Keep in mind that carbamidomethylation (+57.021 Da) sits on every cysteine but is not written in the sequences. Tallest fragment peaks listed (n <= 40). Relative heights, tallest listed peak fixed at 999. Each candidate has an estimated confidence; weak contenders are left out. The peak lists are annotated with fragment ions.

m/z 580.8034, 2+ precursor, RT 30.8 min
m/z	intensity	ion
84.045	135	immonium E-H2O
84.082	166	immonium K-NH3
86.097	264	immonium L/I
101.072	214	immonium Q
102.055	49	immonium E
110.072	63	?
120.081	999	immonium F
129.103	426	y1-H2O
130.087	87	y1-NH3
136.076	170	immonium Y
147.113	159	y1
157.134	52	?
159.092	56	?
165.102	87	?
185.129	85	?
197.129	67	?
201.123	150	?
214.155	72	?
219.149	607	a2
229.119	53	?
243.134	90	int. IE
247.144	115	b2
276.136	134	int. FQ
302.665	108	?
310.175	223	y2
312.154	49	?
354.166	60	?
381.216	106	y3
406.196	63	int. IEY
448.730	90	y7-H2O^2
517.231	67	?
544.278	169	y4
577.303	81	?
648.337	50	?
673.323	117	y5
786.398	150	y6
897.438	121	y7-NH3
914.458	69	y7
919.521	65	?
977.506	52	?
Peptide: VFQIEYAYK, probability 99%
Modifications: none; Chemical formula: C57H81N11O15; Monoisotopic mass: 1159.5914 Da; Mass error: +0.8 ppm; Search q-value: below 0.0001; Organism: Echinococcus multilocularis; Measured neutral mass: 1159.592 Da

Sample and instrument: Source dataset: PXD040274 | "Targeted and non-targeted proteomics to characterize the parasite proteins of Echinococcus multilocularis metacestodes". The biological source of the sample is Echinococcus multilocularis. Sample conditions: material: metacestode vesicle tissue; method: nanoLC C18, Q Exactive, data-dependent label-free. Protein cleavage by trypsin. The spectra were recorded with HCD fragmentation.